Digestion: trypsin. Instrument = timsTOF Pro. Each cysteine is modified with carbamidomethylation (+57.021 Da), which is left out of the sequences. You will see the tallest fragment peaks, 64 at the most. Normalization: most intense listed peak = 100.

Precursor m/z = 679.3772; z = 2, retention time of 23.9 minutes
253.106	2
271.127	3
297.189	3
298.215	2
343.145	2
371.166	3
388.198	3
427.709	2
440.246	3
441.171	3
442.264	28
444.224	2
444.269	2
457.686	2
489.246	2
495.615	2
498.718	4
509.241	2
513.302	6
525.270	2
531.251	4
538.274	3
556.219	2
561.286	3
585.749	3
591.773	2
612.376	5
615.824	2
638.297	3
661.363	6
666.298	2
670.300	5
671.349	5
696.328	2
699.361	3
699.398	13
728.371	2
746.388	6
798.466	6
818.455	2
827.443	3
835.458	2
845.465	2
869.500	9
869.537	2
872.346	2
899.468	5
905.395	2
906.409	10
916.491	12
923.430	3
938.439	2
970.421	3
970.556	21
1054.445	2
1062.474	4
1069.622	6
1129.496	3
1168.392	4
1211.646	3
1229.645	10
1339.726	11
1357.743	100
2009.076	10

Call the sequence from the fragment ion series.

Precursor m/z 679.3772, charge 2+, neutral mass 1356.740 Da.

y ions, from the C-terminus, starting at water plus a proton (19.018):
y? 442.264: +423.246 = unidentified residues
y? 513.302: +71.038 = A
y? 612.376: +99.074 = V
y? 699.398: +87.022 = S
y? 798.466: +99.068 = V
y? 869.500: +71.034 = A
y? 970.556: +101.056 = T
y? 1069.622: +99.066 = V
y? 1229.645: +160.023 = C(+57.02)
Delta (MH+ - last y): 128.10 = K

For the b series, read from the N-terminus and start from a proton (1.007):
b? 388.198: +387.191 = unidentified residues
b? 489.246: +101.048 = T
b? 746.388: +257.142 = a gap that could be E + K, or R + T
b? 845.465: +99.077 = V
b? 916.491: +71.026 = A
b? 1211.646: +295.155 = unidentified residues
Taking water and the last b ion from MH+ leaves 128.09 = K

The steps fix KCVTAVSVA<gap 295.155>K, where a mass stands for residues that they leave open.

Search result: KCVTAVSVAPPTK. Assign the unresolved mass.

Gap 295.155 -> PPT (295.153)
Whole peptide: calculated 1356.744 Da, measured 1356.740.

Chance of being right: 0.99
Explained peaks: y(4) 442.264, y(5) 513.302, y(6) 612.376, y(7) 699.398, y(8) 798.466, y(9) 869.500, y(10) 970.556, y(11) 1069.622, y(12) 1229.645, b(3) 388.198, b(4) 489.246, b(7) 746.388, b(8) 845.465, b(9) 916.491, b(12) 1211.646, b(2)-H2O 271.127, b(7)-H2O 728.371, b(8)-H2O 827.443, b(9)-NH3 899.468, precursor 1357.743